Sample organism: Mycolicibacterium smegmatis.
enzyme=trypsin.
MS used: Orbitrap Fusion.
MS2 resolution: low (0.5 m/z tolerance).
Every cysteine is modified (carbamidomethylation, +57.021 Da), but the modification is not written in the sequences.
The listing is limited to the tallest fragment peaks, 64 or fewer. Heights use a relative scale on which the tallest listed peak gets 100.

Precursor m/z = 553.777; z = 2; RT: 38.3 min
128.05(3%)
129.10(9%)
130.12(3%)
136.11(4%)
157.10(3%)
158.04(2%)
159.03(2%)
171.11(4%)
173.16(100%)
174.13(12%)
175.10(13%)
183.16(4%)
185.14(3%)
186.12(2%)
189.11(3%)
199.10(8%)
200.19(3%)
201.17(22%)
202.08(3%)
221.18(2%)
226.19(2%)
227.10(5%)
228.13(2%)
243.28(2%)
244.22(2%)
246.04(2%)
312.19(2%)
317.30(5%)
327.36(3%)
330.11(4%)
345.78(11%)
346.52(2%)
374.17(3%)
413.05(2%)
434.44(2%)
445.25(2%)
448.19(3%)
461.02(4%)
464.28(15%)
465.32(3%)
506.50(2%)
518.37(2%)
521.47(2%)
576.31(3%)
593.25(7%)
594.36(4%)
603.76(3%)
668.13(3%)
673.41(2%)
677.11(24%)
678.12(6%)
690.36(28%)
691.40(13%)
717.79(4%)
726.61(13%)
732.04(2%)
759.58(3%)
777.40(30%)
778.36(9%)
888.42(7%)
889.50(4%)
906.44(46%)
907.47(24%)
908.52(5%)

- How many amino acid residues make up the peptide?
  It has 10 residues.

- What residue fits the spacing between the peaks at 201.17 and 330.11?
  That is a gap of 128.94, so it matches glutamate (E) (residue mass 129.04).

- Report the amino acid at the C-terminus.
  Arginine [R].

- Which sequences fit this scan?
  SIESPEFAAR (very strong)

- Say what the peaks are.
  157.10 (y1-H2O); 173.16 (a2); 175.10 (y1); 183.16 (b2-H2O); 201.17 (b2); 246.04 (y2); 312.19 (b3-H2O); 317.30 (y3); 330.11 (b3); 345.78 (y6++); 464.28 (y4); 465.32 (y4 iso1); 576.31 (y5-NH3); 593.25 (y5); 673.41 (y6-NH3); 690.36 (y6); 691.40 (y6 iso1); 777.40 (y7); 778.36 (y7 iso1); 888.42 (y8-H2O); 906.44 (y8); 907.47 (y8 iso1)